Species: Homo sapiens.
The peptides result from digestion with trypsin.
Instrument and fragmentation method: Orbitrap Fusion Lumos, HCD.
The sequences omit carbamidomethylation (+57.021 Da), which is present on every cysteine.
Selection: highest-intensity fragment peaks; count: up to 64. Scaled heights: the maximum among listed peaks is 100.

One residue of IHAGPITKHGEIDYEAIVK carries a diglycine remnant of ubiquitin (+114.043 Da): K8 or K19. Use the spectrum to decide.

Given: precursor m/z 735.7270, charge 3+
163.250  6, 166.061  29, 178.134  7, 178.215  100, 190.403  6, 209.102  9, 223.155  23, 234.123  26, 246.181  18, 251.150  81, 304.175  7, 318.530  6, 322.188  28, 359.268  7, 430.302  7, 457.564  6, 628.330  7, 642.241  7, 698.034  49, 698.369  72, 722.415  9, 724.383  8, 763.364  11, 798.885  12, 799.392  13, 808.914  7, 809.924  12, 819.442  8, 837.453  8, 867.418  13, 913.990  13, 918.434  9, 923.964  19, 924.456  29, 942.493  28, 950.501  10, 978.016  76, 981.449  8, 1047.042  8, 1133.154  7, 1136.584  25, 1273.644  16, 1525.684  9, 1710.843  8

The modification is located at K8, i.e. IHAGPITK(gg)HGEIDYEAIVK. The signal assigned to y2 at 246.181, b16(2+) at 923.964 and y10 at 1136.584 is compatible with K8 and not with K19.

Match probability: 0.99
Matched peaks: 246.18 y2; 359.27 y3; 430.30 y4; 722.42 y6; 1136.58 y10; 1273.64 y11; 808.91 y13(2+); 913.99 y15(2+); 942.49 y16(2+); 978.02 y17(2+); 698.03 y18(3+); 251.15 b2; 322.19 b3; 628.33 b11(2+); 923.96 b16(2+); 304.18 b3-18; 223.16 a2; 209.10 int(HA); 698.37 y18(3+) M+1